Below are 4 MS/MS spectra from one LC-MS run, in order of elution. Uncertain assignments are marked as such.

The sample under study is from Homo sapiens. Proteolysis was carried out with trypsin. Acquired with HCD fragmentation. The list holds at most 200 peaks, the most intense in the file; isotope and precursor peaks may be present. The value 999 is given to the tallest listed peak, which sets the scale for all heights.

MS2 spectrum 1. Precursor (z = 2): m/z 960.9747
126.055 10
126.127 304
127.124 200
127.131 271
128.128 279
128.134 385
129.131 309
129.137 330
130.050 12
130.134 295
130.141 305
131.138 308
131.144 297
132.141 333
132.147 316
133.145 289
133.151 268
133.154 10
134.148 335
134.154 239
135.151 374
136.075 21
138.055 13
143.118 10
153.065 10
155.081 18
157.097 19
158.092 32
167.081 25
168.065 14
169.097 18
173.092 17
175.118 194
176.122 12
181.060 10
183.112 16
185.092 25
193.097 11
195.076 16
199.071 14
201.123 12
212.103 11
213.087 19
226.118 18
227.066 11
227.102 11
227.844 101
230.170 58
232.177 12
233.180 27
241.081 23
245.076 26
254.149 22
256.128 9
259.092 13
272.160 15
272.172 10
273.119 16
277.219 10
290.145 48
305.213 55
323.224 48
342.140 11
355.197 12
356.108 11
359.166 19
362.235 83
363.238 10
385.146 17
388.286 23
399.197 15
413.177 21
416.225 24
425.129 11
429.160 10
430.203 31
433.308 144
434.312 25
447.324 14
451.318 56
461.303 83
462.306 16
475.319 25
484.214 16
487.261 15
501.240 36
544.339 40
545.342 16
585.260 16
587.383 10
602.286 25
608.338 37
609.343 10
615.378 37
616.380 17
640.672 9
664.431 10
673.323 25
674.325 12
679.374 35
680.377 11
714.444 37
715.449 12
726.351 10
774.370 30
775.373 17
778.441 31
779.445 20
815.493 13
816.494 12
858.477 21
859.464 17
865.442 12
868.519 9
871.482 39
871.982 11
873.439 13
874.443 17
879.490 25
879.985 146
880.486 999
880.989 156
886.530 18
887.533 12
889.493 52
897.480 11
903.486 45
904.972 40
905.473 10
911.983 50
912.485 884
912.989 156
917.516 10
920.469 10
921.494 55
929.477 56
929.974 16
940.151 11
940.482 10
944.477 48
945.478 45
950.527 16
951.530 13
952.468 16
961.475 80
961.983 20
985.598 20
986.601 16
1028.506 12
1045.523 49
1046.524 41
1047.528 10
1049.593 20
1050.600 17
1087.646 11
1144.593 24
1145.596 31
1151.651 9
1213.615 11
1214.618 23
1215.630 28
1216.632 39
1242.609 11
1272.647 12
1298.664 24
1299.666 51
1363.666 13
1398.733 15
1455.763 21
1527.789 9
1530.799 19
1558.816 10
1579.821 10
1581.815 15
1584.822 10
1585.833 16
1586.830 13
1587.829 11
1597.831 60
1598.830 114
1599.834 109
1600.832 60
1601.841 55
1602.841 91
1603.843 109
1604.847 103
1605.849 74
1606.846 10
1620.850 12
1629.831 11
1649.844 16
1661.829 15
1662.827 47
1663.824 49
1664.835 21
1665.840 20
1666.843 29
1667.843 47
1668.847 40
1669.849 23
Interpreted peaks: 175.118: y1+ | 290.145: y2+ | 362.235: b1+ | 461.303: b2+ | 608.338: b3+ | 679.374: b4+ | 778.441: b5+ | 879.490: b6+ | 950.527: b7+ | 1049.593: b8+ | 158.092: y1-NH3+ | 273.119: y2-NH3+ | 359.166: y3-H3PO4+ | 430.203: y4-H3PO4+ | 501.240: y5-H3PO4+ | 602.286: y6-H3PO4+ | 673.323: y7-H3PO4+ | 774.370: y8-H3PO4+ | 873.439: y9-H3PO4+ | 944.477: y10-H3PO4+ | 1045.523: y11-H3PO4+ | 1144.593: y12-H3PO4+ | 1215.630: y13-H3PO4+ | 544.339: b3-CH4SO+ | 615.378: b4-CH4SO+ | 714.444: b5-CH4SO+ | 815.493: b6-CH4SO+ | 886.530: b7-CH4SO+ | 985.598: b8-CH4SO+ | 433.308: a2+ | 911.983: parent-H3PO4++ | 254.149: AVT-H2O internal | 272.160: AVT internal | 305.213: intact tag | 126.127: reporter | 127.124: reporter | 127.131: reporter | 128.128: reporter | 128.134: reporter | 129.131: reporter | 129.137: reporter | 130.134: reporter | 130.141: reporter | 131.138: reporter | 131.144: reporter | 132.141: reporter | 132.147: reporter | 133.145: reporter | 133.151: reporter | 133.154: reporter | 134.148: reporter | 134.154: reporter | 135.151: reporter | 176.122: y1+ M+1 | 363.238: b1+ M+1 | 434.312: a2+ M+1 | 462.306: b2+ M+1 | 545.342: b3-CH4SO+ M+1 | 609.343: b3+ M+1 | 616.380: b4-CH4SO+ M+1 | 674.325: y7-H3PO4+ M+1 | 680.377: b4+ M+1 | 715.449: b5-CH4SO+ M+1 | 775.373: y8-H3PO4+ M+1 | 779.445: b5+ M+1 | 816.494: b6-CH4SO+ M+1 | 887.533: b7-CH4SO+ M+1 | 945.478: y10-H3PO4+ M+1 | 951.530: b7+ M+1 | 986.601: b8-CH4SO+ M+1 | 1046.524: y11-H3PO4+ M+1 | 1047.528: y11-H3PO4+ M+2 | 1050.600: b8+ M+1 | 1145.596: y12-H3PO4+ M+1 | 1216.632: y13-H3PO4+ M+1
Potential peptides: {"(+304.21)-GVM(+15.99)AVTAVTATAAS(+79.97)DR": "confident"}

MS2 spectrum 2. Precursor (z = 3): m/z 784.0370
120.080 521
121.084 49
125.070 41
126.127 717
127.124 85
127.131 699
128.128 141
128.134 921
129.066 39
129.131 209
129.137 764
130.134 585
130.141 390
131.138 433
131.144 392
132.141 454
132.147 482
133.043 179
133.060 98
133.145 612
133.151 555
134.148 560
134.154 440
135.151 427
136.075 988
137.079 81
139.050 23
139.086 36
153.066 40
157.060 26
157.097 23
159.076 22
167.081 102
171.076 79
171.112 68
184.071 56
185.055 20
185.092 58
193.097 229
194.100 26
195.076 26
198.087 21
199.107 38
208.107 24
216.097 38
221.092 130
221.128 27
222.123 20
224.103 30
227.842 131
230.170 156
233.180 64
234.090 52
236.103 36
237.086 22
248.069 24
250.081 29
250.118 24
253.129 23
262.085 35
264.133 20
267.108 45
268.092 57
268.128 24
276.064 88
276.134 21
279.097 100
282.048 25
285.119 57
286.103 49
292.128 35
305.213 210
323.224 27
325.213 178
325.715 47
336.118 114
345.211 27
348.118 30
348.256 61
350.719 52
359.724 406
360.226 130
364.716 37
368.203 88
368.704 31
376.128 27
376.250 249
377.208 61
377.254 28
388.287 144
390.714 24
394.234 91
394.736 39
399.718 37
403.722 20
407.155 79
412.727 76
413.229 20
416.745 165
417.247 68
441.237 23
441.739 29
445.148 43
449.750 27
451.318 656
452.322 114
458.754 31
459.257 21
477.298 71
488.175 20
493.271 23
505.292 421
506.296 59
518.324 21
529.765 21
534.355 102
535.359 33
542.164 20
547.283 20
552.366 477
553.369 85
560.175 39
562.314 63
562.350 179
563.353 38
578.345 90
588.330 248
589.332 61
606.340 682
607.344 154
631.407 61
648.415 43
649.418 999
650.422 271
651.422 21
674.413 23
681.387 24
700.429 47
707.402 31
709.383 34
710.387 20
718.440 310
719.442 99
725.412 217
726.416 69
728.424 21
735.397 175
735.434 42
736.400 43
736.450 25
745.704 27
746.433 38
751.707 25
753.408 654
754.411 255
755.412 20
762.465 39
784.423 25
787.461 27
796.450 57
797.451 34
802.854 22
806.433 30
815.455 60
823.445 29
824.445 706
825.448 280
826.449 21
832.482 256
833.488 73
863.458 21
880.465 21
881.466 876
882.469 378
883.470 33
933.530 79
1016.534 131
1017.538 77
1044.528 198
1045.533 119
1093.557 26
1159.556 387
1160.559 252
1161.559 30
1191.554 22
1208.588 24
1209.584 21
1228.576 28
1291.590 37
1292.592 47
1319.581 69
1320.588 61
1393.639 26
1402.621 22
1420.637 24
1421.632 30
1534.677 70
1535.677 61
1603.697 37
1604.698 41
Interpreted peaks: 451.318: y1+ | 552.366: y2+ | 649.418: y3+ | 325.213: y3++ | 376.250: b1+ | 505.292: b2+ | 606.340: b3+ | 753.408: b4+ | 824.445: b5+ | 881.466: b6+ | 1044.528: b7+ | 1159.556: b8+ | 1319.581: b9+ | 1420.637: b10+ | 1534.677: b11+ | 534.355: y2-H2O+ | 631.407: y3-H2O+ | 718.440: y4-H3PO4+ | 359.724: y4-H3PO4++ | 832.482: y5-H3PO4+ | 416.745: y5-H3PO4++ | 933.530: y6-H3PO4+ | 1093.557: y7-H3PO4+ | 547.283: y7-H3PO4++ | 1208.588: y8-H3PO4+ | 588.330: b3-H2O+ | 735.397: b4-H2O+ | 806.433: b5-H2O+ | 863.458: b6-H2O+ | 1402.621: b10-H2O+ | 1603.697: b12-H3PO4+ | 348.256: a1+ | 477.298: a2+ | 578.345: a3+ | 725.412: a4+ | 796.450: a5+ | 1016.534: a7+ | 1291.590: a9+ | 129.066: AG internal | 171.112: PT-CO internal | 193.097: GY-CO internal | 198.087: TN-H2O internal | 199.107: PT internal | 216.097: TN internal | 221.092: GY internal | 234.090: C(+57.02)T-CO internal | 248.069: DC(+57.02)-CO internal | 262.085: C(+57.02)T internal | 276.064: DC(+57.02) internal | 276.134: FAG internal | 279.097: YD internal | 282.048: NS(+79.97) internal | 292.128: AGY internal | 336.118: GYD internal | 376.128: C(+57.02)TN internal | 407.155: AGYD internal | 120.080: Imm-F | 133.043: Imm-C(cam) | 136.075: Imm-Y | 305.213: intact tag | 126.127: reporter | 127.124: reporter | 127.131: reporter | 128.128: reporter | 128.134: reporter | 129.131: reporter | 129.137: reporter | 130.134: reporter | 130.141: reporter | 131.138: reporter | 131.144: reporter | 132.141: reporter | 132.147: reporter | 133.145: reporter | 133.151: reporter | 134.148: reporter | 134.154: reporter | 135.151: reporter | 121.084: Imm-F M+1 | 137.079: Imm-Y M+1 | 194.100: GY-CO internal M+1 | 325.715: y3++ M+1 | 360.226: y4-H3PO4++ M+1 | 377.254: b1+ M+1 | 417.247: y5-H3PO4++ M+1 | 452.322: y1+ M+1 | 506.296: b2+ M+1 | 535.359: y2-H2O+ M+1 | 553.369: y2+ M+1 | 589.332: b3-H2O+ M+1 | 607.344: b3+ M+1 | 650.422: y3+ M+1 | 651.422: y3+ M+2 | 719.442: y4-H3PO4+ M+1 | 726.416: a4+ M+1 | 736.400: b4-H2O+ M+1 | 754.411: b4+ M+1 | 755.412: b4+ M+2 | 797.451: a5+ M+1 | 825.448: b5+ M+1 | 826.449: b5+ M+2 | 833.488: y5-H3PO4+ M+1 | 882.469: b6+ M+1 | 883.470: b6+ M+2 | 1017.538: a7+ M+1 | 1045.533: b7+ M+1 | 1160.559: b8+ M+1 | 1161.559: b8+ M+2 | 1209.584: y8-H3PO4+ M+1 | 1292.592: a9+ M+1 | 1320.588: b9+ M+1 | 1421.632: b10+ M+1 | 1535.677: b11+ M+1 | 1604.698: b12-H3PO4+ M+1
Potential peptides: {"(+304.21)-AETFAGYDC(+57.02)TNS(+79.97)PTK(+304.21)": "confident"}

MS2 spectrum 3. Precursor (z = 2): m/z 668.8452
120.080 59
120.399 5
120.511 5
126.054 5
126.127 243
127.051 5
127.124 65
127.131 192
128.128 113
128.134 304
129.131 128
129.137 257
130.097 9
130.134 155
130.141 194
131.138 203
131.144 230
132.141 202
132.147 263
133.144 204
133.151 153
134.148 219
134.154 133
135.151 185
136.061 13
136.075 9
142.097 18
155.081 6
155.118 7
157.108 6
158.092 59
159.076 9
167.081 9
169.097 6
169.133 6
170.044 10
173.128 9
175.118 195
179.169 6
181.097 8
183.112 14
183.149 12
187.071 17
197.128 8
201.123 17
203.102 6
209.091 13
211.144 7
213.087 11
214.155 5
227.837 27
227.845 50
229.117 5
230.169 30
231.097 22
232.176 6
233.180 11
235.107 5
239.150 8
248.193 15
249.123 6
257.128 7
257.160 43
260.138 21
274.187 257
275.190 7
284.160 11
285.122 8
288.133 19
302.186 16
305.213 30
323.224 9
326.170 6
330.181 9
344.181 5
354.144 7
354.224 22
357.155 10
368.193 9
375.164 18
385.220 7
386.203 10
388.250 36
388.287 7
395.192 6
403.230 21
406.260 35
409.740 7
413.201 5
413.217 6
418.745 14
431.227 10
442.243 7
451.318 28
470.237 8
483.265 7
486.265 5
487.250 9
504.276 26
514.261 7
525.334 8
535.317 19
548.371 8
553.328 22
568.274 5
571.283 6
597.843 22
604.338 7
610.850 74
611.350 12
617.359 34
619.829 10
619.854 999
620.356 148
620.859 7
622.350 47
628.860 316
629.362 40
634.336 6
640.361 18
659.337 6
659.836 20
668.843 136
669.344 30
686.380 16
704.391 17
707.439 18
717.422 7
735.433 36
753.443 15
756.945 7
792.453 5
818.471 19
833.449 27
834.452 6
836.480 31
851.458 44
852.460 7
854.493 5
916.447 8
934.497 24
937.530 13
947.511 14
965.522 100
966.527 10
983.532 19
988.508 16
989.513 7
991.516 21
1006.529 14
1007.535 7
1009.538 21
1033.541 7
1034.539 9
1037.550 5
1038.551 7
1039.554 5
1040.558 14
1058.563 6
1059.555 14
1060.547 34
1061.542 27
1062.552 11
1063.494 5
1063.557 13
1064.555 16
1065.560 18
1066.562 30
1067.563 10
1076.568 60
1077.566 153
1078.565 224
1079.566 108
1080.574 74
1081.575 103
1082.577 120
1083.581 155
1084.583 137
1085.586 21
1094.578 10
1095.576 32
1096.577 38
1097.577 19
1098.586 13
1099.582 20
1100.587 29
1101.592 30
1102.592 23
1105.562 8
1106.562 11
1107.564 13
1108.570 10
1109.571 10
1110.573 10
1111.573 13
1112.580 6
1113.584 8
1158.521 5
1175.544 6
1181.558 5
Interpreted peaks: 175.118: y1+ | 274.187: y2+ | 403.230: y3+ | 504.276: y4+ | 617.359: y5+ | 406.260: b1+ | 553.328: b2+ | 1063.494: b6+ | 157.108: y1-H2O+ | 158.092: y1-NH3+ | 257.160: y2-NH3+ | 385.220: y3-H2O+ | 386.203: y3-NH3+ | 486.265: y4-H2O+ | 487.250: y4-NH3+ | 686.380: y6-H3PO4+ | 833.449: y7-H3PO4+ | 535.317: b2-H2O+ | 622.350: b3-H3PO4+ | 735.433: b4-H3PO4+ | 836.480: b5-H3PO4+ | 916.447: b5-H2O+ | 965.522: b6-H3PO4+ | 525.334: a2+ | 619.854: parent-H3PO4++ | 659.836: parent-H2O++ | 668.843: parent++ | 201.123: EV-CO internal | 203.102: TE-CO internal | 213.087: TE-H2O internal | 229.117: EV internal | 231.097: TE internal | 326.170: LTE-H2O internal | 344.181: LTE internal | 120.080: Imm-F | 305.213: intact tag | 126.127: reporter | 127.124: reporter | 127.131: reporter | 128.128: reporter | 128.134: reporter | 129.131: reporter | 129.137: reporter | 130.134: reporter | 130.141: reporter | 131.138: reporter | 131.144: reporter | 132.141: reporter | 132.147: reporter | 133.144: reporter | 133.151: reporter | 134.148: reporter | 134.154: reporter | 135.151: reporter | 275.190: y2+ M+1 | 620.356: parent-H3PO4++ M+1 | 620.859: parent-H3PO4++ M+2 | 669.344: parent++ M+1 | 834.452: y7-H3PO4+ M+1 | 966.527: b6-H3PO4+ M+1
Potential peptides: {"(+304.21)-TFS(+79.97)LTEVR": "leaning", "(+304.21)-T(+79.97)FSLTEVR": "doubtful"}
Positional isomers that this scan does not fully resolve.

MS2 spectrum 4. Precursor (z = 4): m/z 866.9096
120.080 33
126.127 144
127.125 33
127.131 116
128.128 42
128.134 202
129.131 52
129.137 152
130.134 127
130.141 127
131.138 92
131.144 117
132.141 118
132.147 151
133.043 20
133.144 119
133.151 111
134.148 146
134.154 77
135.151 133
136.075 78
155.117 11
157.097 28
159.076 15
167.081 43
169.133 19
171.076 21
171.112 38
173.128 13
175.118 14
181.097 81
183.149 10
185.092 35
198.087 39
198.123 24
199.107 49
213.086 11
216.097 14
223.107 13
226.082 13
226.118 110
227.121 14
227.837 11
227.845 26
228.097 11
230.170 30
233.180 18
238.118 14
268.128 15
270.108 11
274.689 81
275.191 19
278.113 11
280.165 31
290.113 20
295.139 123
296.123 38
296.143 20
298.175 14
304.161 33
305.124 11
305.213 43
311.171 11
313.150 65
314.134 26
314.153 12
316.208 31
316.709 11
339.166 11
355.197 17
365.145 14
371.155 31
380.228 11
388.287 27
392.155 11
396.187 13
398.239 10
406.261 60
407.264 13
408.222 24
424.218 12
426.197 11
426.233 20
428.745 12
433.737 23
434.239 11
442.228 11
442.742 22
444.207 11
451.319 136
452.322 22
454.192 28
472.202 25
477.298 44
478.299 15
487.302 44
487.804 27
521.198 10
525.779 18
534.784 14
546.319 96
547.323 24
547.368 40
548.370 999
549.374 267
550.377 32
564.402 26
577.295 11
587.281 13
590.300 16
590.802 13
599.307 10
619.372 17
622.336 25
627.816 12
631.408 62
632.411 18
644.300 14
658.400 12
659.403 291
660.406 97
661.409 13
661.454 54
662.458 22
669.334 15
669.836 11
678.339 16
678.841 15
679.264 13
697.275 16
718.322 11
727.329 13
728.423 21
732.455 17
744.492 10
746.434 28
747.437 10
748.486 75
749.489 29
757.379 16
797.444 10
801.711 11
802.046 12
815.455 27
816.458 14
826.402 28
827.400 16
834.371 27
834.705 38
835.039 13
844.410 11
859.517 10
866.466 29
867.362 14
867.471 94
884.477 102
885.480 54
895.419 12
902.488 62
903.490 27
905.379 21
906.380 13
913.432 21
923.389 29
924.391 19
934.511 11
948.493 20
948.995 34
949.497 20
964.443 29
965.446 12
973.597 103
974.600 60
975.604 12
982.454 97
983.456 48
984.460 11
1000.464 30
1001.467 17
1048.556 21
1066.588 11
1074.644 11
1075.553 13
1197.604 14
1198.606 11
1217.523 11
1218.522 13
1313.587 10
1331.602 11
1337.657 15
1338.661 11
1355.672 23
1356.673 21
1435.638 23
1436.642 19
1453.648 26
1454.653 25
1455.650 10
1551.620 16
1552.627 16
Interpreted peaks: 451.319: y1+ | 548.370: y2+ | 274.689: y2++ | 661.454: y3+ | 748.486: y4+ | 973.597: y6+ | 487.302: y6++ | 1074.644: y7+ | 948.493: y15++ | 406.261: b1+ | 477.298: b2+ | 644.300: b3+ | 757.379: b4+ | 844.410: b5+ | 859.517: y5-NH3+ | 546.319: b3-H3PO4+ | 659.403: b4-H3PO4+ | 746.434: b5-H3PO4+ | 826.402: b5-H2O+ | 913.432: b6-H3PO4+ | 1000.464: b7-H3PO4+ | 1313.587: b10-H3PO4+ | 1551.620: b12-H2O+ | 157.097: VG internal | 159.076: GT internal | 167.081: SP-H2O internal | 171.112: TP-CO internal | 181.097: TP-H2O internal | 185.092: SP internal | 198.087: QS-H2O internal | 198.123: PQ-CO internal | 199.107: TP internal | 216.097: QS internal | 226.118: PQ internal | 280.165: PTV-H2O internal | 295.139: PQS-H2O internal | 296.123: PSE-H2O internal | 298.175: PTV internal | 313.150: PQS internal | 314.134: PSE internal | 355.197: PTVG internal | 365.145: GSYG internal | 371.155: PSEG internal | 426.233: PQSL internal | 442.228: PTVGS internal | 472.202: PSEGT internal | 133.043: Imm-C(cam) | 136.075: Imm-Y | 305.213: intact tag | 126.127: reporter | 127.125: reporter | 127.131: reporter | 128.128: reporter | 128.134: reporter | 129.131: reporter | 129.137: reporter | 130.134: reporter | 130.141: reporter | 131.138: reporter | 131.144: reporter | 132.141: reporter | 132.147: reporter | 133.144: reporter | 133.151: reporter | 134.148: reporter | 134.154: reporter | 135.151: reporter | 227.121: PQ internal M+1 | 275.191: y2++ M+1 | 296.143: PQS-H2O internal M+1 | 314.153: PQS internal M+1 | 407.264: b1+ M+1 | 452.322: y1+ M+1 | 478.299: b2+ M+1 | 487.804: y6++ M+1 | 547.323: b3-H3PO4+ M+1 | 549.374: y2+ M+1 | 550.377: y2+ M+2 | 660.406: b4-H3PO4+ M+1 | 661.409: b4-H3PO4+ M+2 | 662.458: y3+ M+1 | 747.437: b5-H3PO4+ M+1 | 749.489: y4+ M+1 | 827.400: b5-H2O+ M+1 | 948.995: y15++ M+1 | 949.497: y15++ M+2 | 974.600: y6+ M+1 | 975.604: y6+ M+2 | 1001.467: b7-H3PO4+ M+1 | 1552.627: b12-H2O+ M+1
Potential peptides: {"(+304.21)-TAS(+79.97)ISS(+79.97)SPSEGTPTVGSYGC(+57.02)TPQSLPK(+304.21)": "leaning", "(+304.21)-TAS(+79.97)ISSS(+79.97)PSEGTPTVGSYGC(+57.02)TPQSLPK(+304.21)": "doubtful", "(+304.21)-TAS(+79.97)IS(+79.97)SSPSEGTPTVGSYGC(+57.02)TPQSLPK(+304.21)": "doubtful"}
Positional isomers that this scan does not fully resolve.
Probable co-eluting peptide: (+304.21)-SNILSDNPDFSDEADIIK(+304.21), charge 3, m/z 867.79; its peaks: 564.402: y2+ | 619.372: b3+ | 732.455: b4+ | 934.511: b6+ | 1048.556: b7+